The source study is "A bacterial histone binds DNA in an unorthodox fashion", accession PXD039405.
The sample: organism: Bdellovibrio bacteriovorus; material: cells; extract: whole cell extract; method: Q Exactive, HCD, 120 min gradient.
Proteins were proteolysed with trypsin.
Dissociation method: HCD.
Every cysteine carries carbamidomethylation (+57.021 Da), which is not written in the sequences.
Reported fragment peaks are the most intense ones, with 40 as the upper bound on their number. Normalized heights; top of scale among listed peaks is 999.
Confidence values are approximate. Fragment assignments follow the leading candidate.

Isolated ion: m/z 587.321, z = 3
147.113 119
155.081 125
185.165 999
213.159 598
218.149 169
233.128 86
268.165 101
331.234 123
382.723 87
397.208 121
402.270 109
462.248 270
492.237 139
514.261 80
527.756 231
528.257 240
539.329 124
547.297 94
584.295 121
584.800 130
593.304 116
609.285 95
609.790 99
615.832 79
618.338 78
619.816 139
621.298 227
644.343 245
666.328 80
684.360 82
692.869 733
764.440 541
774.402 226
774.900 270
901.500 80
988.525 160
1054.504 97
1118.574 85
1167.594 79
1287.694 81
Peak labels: {"a2": 185.17, "y13^2": 692.87, "b2": 213.16, "y7": 764.44, "y14^2 iso1": 774.90, "y13^3": 462.25, "y12^2": 644.34, "internal PGLESH": 621.30, "y14^2": 774.40, "y2": 218.15, "y9": 988.53, "internal PG": 155.08, "y5": 539.33, "y3": 331.23, "internal PGLE": 397.21, "y1": 147.11, "y4": 402.27, "internal PGL": 268.17, "internal PQHAL": 547.30, "y7^2": 382.72, "y13-NH3^2": 684.36, "y8": 901.50, "y11^2": 615.83, "internal PQHALA": 618.34}
Ranking:
#1 VIYPGLESHPQHALAK, 0.99
Modifications: none
Molecular formula: C81H126N22O22
Monoisotopic mass: 1758.9417 Da
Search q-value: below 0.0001
Neutral mass: 1758.941 Da